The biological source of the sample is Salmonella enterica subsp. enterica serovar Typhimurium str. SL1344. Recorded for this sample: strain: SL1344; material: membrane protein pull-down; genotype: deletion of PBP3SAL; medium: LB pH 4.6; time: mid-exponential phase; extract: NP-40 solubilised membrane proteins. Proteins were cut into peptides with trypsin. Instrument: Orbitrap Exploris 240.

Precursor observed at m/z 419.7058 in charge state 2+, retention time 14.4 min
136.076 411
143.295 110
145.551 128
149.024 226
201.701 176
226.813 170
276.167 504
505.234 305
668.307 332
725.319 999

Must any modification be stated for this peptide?
No, none.

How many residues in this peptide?
A total of 8 residues.

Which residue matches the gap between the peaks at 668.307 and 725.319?
Delta = 57.012; match: glycine (G) (residue mass 57.021).

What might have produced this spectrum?
IGYGGDTR
Confidence: very high, 99%
Other possibilities: none

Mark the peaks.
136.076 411 Imm-Y
143.295 110 none
145.551 128 none
149.024 226 none
201.701 176 none
226.813 170 none
276.167 504 y2
505.234 305 y5
668.307 332 y6
725.319 999 y7

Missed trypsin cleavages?
Missed cleavages: none.

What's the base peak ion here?
You are looking at y7 at m/z 725.319, which corresponds to the last 7 residues (GYGGDTR), charge 1+.